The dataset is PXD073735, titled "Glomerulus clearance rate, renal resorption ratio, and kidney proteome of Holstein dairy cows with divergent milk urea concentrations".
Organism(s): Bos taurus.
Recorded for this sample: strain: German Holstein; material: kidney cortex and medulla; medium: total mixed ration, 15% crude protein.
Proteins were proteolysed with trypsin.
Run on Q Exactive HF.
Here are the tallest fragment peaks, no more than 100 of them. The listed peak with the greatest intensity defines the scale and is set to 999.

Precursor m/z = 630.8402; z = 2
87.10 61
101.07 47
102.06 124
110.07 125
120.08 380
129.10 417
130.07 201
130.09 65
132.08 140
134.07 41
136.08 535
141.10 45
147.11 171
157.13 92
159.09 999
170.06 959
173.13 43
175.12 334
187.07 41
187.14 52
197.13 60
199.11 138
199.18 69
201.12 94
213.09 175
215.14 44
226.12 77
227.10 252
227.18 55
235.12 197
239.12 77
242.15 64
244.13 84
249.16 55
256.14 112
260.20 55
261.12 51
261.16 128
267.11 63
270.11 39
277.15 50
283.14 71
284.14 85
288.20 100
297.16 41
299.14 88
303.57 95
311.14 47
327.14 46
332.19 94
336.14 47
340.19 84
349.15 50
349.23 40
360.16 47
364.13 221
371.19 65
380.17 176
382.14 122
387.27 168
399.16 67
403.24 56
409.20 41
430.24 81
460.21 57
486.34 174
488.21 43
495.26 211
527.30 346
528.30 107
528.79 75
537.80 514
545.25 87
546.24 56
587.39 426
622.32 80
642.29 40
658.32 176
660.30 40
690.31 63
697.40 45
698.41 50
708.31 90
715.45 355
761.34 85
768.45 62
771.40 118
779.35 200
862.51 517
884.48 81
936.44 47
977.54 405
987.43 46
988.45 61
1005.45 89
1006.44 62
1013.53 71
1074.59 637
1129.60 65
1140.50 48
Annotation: 101.07 [immonium Q], 120.08 [immonium F], 159.09 [immonium W], 175.12 [y1], 256.14 [a2], 284.14 [b2], 288.20 [y2], 349.23 [y6-H2O(2+)], 360.16 [int PDF], 387.27 [y3], 486.34 [y4], 488.21 [int PDFQ], 537.80 [y9(2+)], 546.24 [b4], 587.39 [y5], 622.32 [parent-NH3(2+)], 698.41 [y6-NH3], 715.45 [y6], 862.51 [y7], 977.54 [y8], 1074.59 [y9]
Call: WPDFQTVVIR - 99%
Formula: C60H89N15O15; Calculated mass: 1259.6663 Da; Error: -0.3 ppm; Intensity explained: 39%; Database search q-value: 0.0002; Observed mass: 1259.666 Da; Order not shown by the fragments: none